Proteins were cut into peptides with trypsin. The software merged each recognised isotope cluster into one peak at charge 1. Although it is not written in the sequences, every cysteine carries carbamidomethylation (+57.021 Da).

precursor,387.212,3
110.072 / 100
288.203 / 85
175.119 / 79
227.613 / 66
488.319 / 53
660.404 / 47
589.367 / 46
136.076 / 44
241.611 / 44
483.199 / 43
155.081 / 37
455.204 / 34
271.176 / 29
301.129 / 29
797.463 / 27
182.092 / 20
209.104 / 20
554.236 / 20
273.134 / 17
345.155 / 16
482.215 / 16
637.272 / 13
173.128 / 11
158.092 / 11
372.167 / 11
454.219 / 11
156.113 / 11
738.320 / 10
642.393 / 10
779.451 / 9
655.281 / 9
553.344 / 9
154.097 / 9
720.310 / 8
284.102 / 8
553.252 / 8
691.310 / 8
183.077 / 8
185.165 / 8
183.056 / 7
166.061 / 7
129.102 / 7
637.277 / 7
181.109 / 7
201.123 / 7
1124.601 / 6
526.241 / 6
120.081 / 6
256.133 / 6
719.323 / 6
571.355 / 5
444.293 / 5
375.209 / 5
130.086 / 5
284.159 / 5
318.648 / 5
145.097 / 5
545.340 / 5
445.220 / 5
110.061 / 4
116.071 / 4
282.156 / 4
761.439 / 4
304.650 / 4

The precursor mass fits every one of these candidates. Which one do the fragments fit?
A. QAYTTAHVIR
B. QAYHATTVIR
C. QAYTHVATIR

QAYHATTVIR, option B. Matched ions (b and y): 3 for A, 6 for B and 3 for C.

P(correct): 0.99
Labelled peaks: {"Imm-H": 110.072, "Imm-Y": 136.076, "y1-NH3": 158.092, "internal TV-CO": 173.128, "y1": 175.119, "internal HA-CO": 181.109, "b2-H2O": 182.092, "b2-NH3": 183.077, "internal TV": 201.123, "internal HA": 209.104, "b4-H2O++": 241.611, "y2-NH3": 271.176, "internal YH-CO": 273.134, "y2": 288.203, "internal YH": 301.129, "b3-H2O": 345.155, "internal AYH": 372.167, "b4-H2O": 482.215, "b4-NH3": 483.199, "y4": 488.319, "b5-H2O": 553.252, "b5-NH3": 554.236, "y5-H2O": 571.355, "y5": 589.367, "y6-H2O": 642.393, "b6-NH3": 655.281, "y6": 660.404, "y7-H2O": 779.451, "y7": 797.463}